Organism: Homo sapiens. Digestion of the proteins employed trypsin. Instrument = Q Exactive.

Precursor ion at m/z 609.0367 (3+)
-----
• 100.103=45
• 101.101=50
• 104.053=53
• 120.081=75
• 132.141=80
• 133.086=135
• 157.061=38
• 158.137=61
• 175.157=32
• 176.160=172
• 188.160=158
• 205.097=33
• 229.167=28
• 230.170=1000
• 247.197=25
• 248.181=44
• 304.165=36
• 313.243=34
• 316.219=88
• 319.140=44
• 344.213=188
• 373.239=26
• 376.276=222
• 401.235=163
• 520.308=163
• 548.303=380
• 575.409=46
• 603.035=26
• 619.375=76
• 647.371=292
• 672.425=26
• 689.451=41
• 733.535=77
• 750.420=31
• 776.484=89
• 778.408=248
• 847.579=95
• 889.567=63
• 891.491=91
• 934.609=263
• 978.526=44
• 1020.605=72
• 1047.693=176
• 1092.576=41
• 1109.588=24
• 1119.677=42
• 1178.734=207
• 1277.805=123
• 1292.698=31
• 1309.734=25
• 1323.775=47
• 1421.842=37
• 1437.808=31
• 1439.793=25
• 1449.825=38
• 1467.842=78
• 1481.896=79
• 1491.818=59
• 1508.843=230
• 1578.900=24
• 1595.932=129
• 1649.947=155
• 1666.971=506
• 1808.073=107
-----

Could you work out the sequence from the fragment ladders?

A precursor at m/z 609.0367 with charge 3+ means a neutral mass of 1824.088 Da.

The y series goes from the C-terminus, and its starting value is water plus a proton (19.018):
y1 376.276: +357.258 = K(+229.16)
y2 733.535: +357.259 = K(+229.16)
y3 847.579: +114.044 = N
y4 934.609: +87.030 = S
y5 1047.693: +113.084 = L/I
y6 1178.734: +131.041 = M
y7 1277.805: +99.071 = V
y9 1481.896: +204.091 = a gap (could be F + G, in either order)
Step from the last y ion to MH+: 343.20 = N with the terminal +229.16

The b series goes from the N-terminus, and its starting value is a proton (1.007):
b1 344.213: +343.206 = N with the terminal +229.16
b2 401.235: +57.022 = G
b3 548.303: +147.068 = F
b4 647.371: +99.068 = V
b5 778.408: +131.037 = M
b6 891.491: +113.083 = L/I
b7 978.526: +87.035 = S
b8 1092.576: +114.050 = N
b9 1449.825: +357.249 = K(+229.16)
Step from the last b ion to MH+ less water: 357.26 = K(+229.16)

Answer: the peptide is [TMT6plex]-NGFVMLSNK[TMT6plex]K[TMT6plex], with calculated mass 1824.090 Da. The mass differences alone cannot distinguish L from I.

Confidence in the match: 0.99
What each peak is: y1 376.28; y2 733.54; y3 847.58; y4 934.61; y5 1047.69; y6 1178.73; y7 1277.81; y9 1481.90; b1 344.21; b2 401.24; b3 548.30; b4 647.37; b5 778.41; b6 891.49; b7 978.53; b8 1092.58; b9 1449.83; a1 316.22; a2 373.24; a3 520.31; a4 619.38; a5 750.42; a9 1421.84; precursor-H2O^3 603.04; int GF 205.10; int GFV 304.17; int LSNK[TMT6plex] 672.43; imm M 104.05; imm F 120.08; intact tag 230.17